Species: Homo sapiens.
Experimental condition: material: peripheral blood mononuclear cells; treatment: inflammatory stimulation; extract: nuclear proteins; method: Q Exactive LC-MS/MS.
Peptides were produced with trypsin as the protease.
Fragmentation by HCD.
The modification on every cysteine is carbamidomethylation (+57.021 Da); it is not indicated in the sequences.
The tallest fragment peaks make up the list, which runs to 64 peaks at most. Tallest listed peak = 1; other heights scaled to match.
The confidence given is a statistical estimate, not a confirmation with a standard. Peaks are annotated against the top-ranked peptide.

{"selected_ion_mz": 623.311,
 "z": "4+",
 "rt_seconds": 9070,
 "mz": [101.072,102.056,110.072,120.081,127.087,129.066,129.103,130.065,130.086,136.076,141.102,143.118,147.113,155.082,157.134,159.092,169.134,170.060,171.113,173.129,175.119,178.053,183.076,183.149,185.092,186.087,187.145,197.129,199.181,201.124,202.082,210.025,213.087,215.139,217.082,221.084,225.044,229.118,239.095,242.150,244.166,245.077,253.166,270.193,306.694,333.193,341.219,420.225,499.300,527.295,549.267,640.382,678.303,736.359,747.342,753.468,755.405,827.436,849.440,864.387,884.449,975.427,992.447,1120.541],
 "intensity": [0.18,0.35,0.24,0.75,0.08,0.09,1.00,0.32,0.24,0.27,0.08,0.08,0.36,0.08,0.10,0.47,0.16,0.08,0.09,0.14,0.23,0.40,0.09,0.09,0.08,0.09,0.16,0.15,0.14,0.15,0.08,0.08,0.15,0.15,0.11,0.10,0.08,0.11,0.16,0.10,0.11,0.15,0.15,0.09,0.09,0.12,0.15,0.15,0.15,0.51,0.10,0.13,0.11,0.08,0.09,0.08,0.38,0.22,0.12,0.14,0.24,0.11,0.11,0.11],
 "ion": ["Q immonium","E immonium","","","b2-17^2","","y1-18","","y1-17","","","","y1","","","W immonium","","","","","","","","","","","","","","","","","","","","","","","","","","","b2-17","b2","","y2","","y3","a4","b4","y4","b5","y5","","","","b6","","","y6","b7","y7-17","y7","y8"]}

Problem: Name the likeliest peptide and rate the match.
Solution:
1. LRQELDEANSTIKQWEESWK [99%]